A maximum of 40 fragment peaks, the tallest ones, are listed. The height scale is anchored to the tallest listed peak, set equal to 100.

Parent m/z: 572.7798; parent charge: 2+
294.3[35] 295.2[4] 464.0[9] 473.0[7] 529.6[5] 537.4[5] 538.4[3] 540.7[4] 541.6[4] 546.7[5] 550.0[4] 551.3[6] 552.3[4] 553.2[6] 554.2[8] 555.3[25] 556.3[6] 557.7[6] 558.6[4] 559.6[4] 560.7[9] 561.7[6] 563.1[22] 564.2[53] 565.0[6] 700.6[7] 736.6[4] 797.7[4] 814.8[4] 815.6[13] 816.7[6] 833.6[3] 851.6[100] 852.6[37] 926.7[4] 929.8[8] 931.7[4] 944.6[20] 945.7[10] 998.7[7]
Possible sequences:
1) SLEDKYDFK (99%)
PTMs: none
Monoisotopic mass: 1143.5448 Da
Species: Selaginella moellendorffii
Observed mass: 1143.545 Da
Stretches of unproven order: K5-Y6
Annotated peaks: b7 851.6, prec-H2O^2 564.2, b7+i 852.6, y2 294.3, y7 944.6, y6 815.6, y7+i 945.7, y7-H2O^2 464.0, y7^2 473.0, b8 998.7, y5 700.6, y6+i 816.7, y8^2 529.6, y7-H2O 926.7, b6 736.6, b7-H2O 833.6

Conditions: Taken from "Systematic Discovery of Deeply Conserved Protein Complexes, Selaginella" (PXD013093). Organism of origin: Selaginella moellendorffii. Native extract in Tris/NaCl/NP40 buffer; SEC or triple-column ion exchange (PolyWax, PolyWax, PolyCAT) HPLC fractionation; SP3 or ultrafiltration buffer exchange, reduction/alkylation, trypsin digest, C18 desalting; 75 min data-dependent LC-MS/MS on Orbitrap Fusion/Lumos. Sample details: run type: fraction series; material: green tissue; extract: native protein extract, size exclusion chromatography; fraction: SEC fraction 23. Proteins were cut into peptides with trypsin. The experiment used Orbitrap Fusion Lumos as its mass spectrometer. Expect fragment mass errors of up to 0.5 m/z.